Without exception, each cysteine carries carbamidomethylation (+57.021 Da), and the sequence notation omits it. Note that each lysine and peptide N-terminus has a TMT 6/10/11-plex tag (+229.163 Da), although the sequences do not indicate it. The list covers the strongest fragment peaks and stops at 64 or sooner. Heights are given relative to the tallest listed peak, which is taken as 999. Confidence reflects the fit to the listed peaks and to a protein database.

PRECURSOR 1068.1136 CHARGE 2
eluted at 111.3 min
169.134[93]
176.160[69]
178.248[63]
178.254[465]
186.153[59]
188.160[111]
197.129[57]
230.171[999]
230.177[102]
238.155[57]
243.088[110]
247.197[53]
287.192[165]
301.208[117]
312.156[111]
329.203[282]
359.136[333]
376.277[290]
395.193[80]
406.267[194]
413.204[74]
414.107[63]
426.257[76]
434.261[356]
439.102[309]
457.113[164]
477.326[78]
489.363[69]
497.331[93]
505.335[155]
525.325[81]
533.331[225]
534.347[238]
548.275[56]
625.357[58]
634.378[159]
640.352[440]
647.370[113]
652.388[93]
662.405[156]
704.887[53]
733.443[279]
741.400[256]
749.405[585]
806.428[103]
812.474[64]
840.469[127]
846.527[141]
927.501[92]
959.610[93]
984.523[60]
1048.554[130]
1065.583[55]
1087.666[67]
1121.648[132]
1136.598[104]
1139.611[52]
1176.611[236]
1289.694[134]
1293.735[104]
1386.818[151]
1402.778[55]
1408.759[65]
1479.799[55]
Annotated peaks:
376.277 → y1 +K
477.326 → y2 +T
534.347 → y3 +G
662.405 → y4 +Q
733.443 → y5 +A
846.527 → y6 +I
959.610 → y7 +I
1087.666 → y8 +Q
1386.818 → y11 +GLE
287.192 → b1 +G
434.261 → b2 +F
533.331 → b3 +V
634.378 → b4 +T
749.405 → b5 +N(+0.98)
806.428 → b6 +G
1048.554 → b8 +LE
1176.611 → b9 +Q
1289.694 → b10 +I
1402.778 → b11 +I
406.267 → a2
505.335 → a3
230.171 → cleaved tag
Top hit: GFVTN(+0.98)GLEQIIAQGTK
Conf.: almost certain
Modified residues: deamidation on N5
Elemental formula: C90[13C]8H161N21[15N]2O29
Calculated monoisotopic mass: 2134.2040 Da
Error: +4.1 ppm
Matched intensity: 50%
Source protein: Oxidoreductase FAD/NAD(P)-binding domain protein (Dhaf_3502, B8FQ59)
Position in protein: 167-182
Protein's organism: Desulfitobacterium hafniense
Precursor neutral mass: 2134.213 Da

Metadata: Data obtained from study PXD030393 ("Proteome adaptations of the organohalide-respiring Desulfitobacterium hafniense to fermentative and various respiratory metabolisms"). Source organism: Desulfitobacterium hafniense DCB-2. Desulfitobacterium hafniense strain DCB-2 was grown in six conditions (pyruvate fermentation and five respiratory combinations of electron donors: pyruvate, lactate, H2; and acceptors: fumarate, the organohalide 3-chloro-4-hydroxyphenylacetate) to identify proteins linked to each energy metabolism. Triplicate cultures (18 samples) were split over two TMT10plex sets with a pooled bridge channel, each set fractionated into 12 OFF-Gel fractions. Conditions of this sample: strain: DCB-2; material: cells; extract: OFF-Gel peptide fraction; fraction: 01. Enzyme: trypsin. Recorded with HCD fragmentation (instrument: Orbitrap Fusion Lumos).